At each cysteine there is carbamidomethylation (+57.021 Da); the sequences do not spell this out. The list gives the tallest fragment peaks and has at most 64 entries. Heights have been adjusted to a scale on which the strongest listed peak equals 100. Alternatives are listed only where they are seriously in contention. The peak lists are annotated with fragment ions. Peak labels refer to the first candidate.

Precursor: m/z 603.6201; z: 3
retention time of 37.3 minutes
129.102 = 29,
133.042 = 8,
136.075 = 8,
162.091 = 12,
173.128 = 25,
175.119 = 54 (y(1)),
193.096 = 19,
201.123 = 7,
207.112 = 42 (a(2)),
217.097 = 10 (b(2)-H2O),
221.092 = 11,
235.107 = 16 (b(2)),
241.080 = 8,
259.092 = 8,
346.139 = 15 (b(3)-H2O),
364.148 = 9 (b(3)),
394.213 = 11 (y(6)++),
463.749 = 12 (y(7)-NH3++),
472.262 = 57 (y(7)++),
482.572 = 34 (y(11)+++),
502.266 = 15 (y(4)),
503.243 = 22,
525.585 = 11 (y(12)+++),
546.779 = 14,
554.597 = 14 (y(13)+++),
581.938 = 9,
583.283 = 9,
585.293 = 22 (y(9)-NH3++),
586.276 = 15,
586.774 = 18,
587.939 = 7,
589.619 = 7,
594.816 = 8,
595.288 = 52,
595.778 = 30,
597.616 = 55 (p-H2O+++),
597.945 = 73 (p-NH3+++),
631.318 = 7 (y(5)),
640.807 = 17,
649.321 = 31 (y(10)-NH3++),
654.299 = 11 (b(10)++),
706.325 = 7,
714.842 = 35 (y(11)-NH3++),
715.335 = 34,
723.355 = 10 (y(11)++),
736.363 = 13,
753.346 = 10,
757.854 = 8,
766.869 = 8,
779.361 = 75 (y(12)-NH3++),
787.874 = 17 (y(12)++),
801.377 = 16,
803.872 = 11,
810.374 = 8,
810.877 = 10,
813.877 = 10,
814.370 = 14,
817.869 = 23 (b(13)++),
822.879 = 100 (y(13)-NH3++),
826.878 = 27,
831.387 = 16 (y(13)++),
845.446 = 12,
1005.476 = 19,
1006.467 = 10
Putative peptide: FSEMQNERREQAQR
Confidence: 0.99
Calculated mass: 1807.8384 Da | Mass error: +0.1 ppm | Protein's organism: Homo sapiens | Precursor neutral mass: 1807.838 Da | Stretches of unproven order: M4-E7, Q11-Q13

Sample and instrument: Species listed for the study: Homo sapiens and Mus musculus. Protein digestion was performed with trypsin. What were the spectra measured on? Q Exactive.